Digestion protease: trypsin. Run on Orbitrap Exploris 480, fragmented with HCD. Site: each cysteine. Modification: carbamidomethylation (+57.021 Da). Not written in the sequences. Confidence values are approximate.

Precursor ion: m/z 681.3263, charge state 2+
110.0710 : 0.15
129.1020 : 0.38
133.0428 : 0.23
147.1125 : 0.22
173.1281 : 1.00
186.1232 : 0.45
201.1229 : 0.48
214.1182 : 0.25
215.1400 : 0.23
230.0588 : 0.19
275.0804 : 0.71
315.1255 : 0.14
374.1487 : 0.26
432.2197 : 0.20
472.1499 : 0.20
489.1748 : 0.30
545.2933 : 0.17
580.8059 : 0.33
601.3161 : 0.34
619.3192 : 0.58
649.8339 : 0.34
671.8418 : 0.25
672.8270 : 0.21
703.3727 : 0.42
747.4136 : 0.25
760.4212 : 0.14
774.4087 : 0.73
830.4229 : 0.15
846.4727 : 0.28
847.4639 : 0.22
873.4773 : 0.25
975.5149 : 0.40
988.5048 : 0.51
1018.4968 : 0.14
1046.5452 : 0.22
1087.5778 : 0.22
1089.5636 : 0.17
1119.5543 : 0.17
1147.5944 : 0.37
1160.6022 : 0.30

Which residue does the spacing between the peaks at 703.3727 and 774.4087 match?
The two peaks differ by 71.0360; this matches alanine (A), residue mass 71.0371.

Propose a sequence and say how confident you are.
CNVDVAGTINNGK
How sure: very strong

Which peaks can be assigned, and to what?
147.11 is y1, 432.22 is y4, 703.37 is y7, 774.41 is y8, 873.48 is y9, 988.50 is y10, 1087.58 is y11, 601.32 is y12²⁺, 275.08 is b2, 374.15 is b3, 489.17 is b4, 129.10 is y1-H2O, 186.12 is y2-H2O, 472.15 is b4-NH3, 133.04 is a1
Another precursor seems to contribute: SIANEVKPNFNK, 2+, precursor 680.86. Ions: 201.12 is b2, 619.32 is y5, 747.41 is y6, 1089.56 is y9, 1160.60 is y10